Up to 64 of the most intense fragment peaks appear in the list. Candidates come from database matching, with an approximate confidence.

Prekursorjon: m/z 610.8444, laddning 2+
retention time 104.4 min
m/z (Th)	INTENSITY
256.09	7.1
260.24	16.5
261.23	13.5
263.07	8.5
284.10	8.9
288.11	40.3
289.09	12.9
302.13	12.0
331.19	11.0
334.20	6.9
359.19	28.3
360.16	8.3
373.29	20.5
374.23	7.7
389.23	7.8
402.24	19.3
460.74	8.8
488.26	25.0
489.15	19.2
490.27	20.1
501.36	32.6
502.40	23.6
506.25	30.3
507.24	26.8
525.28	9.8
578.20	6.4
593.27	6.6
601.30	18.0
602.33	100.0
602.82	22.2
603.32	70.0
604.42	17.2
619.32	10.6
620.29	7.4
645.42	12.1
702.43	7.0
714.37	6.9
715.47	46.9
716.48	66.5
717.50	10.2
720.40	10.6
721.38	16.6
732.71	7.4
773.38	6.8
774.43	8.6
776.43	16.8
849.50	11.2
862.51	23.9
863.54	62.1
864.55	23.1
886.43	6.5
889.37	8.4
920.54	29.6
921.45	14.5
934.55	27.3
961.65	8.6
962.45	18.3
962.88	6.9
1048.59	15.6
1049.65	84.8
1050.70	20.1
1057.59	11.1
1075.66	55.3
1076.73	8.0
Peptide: TADAFLTQILK [firm, 99%]
Mods: none
Molecular formula: C56H93N13O17
Calculated mass: 1219.6812 Da
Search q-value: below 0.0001
Protein: ABC1 atypical kinase-like domain-containing protein (AB1Y20_015845, A0AB34JZP6)
Location: 427-437
Taxon: Prymnesium parvum
Precursor neutral mass: 1219.674 Da
Stretches of unproven order: T1-A2, L10-K11
Peaks accounted for:
260.24: y2
288.11: b3
331.19: a4
359.19: b4
360.16: b4 M+1
373.29: y3
488.26: b5-18
501.36: y4
506.25: b5
601.30: b6-18
619.32: b6
702.43: b7-18
715.47: y6
720.40: b7
862.51: y7
961.65: b9
1048.59: y9
1057.59: b10-17

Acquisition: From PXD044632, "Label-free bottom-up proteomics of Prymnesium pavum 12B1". The sample was sourced from Prymnesium parvum. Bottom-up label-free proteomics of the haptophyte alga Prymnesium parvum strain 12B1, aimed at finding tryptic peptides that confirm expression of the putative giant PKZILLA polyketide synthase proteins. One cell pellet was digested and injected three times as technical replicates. Recorded for this sample: strain: 12B1; material: lyophilized cell pellet; extract: tryptic peptides (urea/SDS lysate). Protease for the digest: trypsin. Setup: Orbitrap Fusion, CID. MS2 resolution: low (0.5 m/z tolerance).